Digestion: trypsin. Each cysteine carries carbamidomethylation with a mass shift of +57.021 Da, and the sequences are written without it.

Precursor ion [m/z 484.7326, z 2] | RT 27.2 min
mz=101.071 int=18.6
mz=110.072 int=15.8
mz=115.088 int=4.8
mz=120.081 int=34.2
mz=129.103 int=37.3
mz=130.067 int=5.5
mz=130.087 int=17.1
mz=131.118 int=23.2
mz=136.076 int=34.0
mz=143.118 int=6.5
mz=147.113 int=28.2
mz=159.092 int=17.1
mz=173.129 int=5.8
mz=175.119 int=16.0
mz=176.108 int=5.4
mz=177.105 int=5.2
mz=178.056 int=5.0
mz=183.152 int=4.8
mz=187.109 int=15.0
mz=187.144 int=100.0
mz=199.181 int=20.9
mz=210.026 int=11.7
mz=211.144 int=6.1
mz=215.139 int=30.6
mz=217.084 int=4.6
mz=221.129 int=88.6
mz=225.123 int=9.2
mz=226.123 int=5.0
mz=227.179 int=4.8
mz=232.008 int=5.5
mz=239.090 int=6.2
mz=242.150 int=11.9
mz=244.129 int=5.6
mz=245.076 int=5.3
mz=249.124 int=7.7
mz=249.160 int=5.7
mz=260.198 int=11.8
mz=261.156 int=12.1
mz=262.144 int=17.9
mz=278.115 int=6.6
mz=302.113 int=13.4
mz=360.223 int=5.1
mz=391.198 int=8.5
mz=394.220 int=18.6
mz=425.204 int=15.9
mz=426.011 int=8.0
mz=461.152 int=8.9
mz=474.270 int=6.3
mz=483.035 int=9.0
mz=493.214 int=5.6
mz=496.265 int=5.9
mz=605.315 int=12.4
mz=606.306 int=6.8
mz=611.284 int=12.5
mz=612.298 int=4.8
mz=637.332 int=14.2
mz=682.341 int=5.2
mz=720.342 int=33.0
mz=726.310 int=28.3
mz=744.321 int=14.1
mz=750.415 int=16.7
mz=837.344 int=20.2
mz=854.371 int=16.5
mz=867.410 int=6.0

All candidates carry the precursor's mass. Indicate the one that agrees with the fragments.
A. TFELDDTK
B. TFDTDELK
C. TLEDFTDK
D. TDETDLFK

Answer: B

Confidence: probable, 90%
Next best: IQDWYDK selected as M+1 [outside chance, 5%]
Explained peaks, assuming the first: a2 = 221.129, y1-H2O = 129.103, immonium F = 120.081, y6 = 720.342, y1 = 147.113, y1-NH3 = 130.087, y7-H2O++ = 425.204, y5 = 605.315, y2 = 260.198, DTDE internal = 461.152, b2 = 249.124, y7 = 867.410